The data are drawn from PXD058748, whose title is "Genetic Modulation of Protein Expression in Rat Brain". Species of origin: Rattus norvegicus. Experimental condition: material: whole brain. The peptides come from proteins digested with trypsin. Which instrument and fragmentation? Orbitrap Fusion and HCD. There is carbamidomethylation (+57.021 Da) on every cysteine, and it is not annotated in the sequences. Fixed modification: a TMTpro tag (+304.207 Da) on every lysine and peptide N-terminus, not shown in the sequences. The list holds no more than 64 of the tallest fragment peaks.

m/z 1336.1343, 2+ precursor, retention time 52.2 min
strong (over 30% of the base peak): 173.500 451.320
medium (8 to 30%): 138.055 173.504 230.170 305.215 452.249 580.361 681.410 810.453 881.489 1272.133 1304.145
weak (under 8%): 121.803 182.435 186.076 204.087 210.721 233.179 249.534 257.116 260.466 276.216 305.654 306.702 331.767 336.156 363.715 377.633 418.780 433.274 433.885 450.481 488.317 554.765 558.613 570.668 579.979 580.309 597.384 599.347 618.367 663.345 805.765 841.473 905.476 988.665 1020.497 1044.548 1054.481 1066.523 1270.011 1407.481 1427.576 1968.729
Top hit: M(ox)QM(ox)LEDEDDLAYAETEK
Certainty: 0.99
PTMs: oxidation on M1 and oxidation on M3
Theoretical neutral mass: 2670.2538 Da
Precursor mass error: +0.1 ppm
Intensity explained: 28%
Bond coverage: 8 of 16
From protein: Cytoplasmic dynein 1 heavy chain 1 (Dync1h1, P38650)
Residues: 4344-4360
Protein's organism: Rattus norvegicus
Assigned peaks: 451.320: y(1); 580.361: y(2); 681.410: y(3); 810.453: y(4); 881.489: y(5); 1044.548: y(6); 452.249: b(1); 580.309: b(2); 663.345: y(9)-H2O 2+; 905.476: b(5)-CH4SO; 1020.497: b(6)-CH4SO; 305.215: whole tag